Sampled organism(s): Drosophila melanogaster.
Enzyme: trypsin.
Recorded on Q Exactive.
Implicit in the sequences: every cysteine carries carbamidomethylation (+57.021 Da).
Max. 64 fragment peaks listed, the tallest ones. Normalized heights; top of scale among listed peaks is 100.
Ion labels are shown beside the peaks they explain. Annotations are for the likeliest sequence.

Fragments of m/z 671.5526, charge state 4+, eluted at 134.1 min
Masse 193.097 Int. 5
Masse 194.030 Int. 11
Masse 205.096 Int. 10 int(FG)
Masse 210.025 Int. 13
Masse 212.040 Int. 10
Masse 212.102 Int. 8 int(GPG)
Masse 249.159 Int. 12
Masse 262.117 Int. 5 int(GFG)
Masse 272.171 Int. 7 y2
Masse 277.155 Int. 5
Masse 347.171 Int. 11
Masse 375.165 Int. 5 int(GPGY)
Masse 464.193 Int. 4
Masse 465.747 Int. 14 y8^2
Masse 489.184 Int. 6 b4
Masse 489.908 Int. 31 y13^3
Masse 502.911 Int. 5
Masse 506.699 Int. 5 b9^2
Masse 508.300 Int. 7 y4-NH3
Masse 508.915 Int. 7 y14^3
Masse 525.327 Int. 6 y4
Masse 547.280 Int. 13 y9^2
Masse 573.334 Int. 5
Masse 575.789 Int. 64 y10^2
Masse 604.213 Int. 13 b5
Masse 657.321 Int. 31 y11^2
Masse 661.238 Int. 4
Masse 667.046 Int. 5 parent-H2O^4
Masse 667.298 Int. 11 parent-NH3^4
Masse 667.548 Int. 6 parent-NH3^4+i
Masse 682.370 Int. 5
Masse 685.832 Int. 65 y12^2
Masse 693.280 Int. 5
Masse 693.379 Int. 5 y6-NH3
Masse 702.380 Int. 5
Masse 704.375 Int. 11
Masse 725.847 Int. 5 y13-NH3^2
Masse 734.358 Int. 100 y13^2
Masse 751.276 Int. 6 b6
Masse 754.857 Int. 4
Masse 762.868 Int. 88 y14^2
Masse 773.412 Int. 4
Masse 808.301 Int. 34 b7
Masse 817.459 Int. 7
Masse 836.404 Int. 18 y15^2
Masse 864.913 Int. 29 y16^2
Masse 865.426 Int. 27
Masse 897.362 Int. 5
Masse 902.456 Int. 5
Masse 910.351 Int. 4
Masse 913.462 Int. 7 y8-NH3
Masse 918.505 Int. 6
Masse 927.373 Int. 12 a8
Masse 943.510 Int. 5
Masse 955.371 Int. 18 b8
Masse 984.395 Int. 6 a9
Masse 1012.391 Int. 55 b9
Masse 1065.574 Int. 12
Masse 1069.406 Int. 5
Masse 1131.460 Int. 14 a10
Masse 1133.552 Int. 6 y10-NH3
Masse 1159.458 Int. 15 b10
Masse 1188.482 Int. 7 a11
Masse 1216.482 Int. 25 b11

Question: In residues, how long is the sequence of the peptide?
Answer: A total of 24 residues.

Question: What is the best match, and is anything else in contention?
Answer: DCRGDFGFGFGPGYGYGYGQPRPR (firm)

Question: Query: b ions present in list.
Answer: b4, b5, b6, b7, b8, b9, b10 and b11.